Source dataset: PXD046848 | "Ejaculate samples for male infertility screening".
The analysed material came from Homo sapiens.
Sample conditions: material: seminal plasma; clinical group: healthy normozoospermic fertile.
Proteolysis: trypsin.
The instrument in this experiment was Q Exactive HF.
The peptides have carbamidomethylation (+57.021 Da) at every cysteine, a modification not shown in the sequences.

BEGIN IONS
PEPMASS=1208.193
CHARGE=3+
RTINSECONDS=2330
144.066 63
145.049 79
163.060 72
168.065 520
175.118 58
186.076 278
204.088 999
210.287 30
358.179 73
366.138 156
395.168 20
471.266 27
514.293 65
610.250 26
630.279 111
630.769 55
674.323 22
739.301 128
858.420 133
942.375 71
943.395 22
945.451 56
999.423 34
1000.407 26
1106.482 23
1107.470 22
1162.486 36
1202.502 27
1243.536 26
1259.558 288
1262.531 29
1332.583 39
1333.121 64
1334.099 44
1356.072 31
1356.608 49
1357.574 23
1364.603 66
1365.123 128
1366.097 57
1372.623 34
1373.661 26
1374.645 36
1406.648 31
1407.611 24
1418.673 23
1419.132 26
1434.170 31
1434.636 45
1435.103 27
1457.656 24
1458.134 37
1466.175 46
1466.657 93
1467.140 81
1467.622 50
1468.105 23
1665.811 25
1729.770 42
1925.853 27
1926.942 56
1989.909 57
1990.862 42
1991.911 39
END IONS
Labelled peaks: 144.066 oxonium HexNAc fragment, 168.065 oxonium HexNAc-2H2O, 175.118 y1, 186.076 oxonium HexNAc-H2O, 204.088 oxonium HexNAc, 358.179 int(PLM[+15.9949]), 366.138 oxonium HexHexNAc, 395.168 int(QHE), 514.293 y4, 610.250 b5, 630.279 y11 2+, 674.323 y5, 739.301 b6, 858.420 y7, 945.451 y8, 999.423 b8, 1162.486 y10, 1259.558 y11, 1356.608 b11, 1364.603 Y0 2+, 1372.623 y12, 1466.175 Y1 2+, 1665.811 y15-CH4SO, 1729.770 Y4 2+, 1989.909 y17
Candidate peptides:
1. N[+892.3172]ETQHEPYPLM[+15.9949]LPGCSPSCPLER via the M+2 peak [90%]
Formula: C149H234N34O64S3
Explained intensity: 67%
Backbone bonds with an ion: 11 of 22
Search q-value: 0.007
From protein: Prostatic acid phosphatase (ACP3, P15309)
Residues: 333-355
Measured neutral mass: 3621.557 Da (M+2 peak)
Residues whose order the peaks leave open: N1-H5, P7-Y8, P9-M11, G14-C15, P17-S18, P20-E22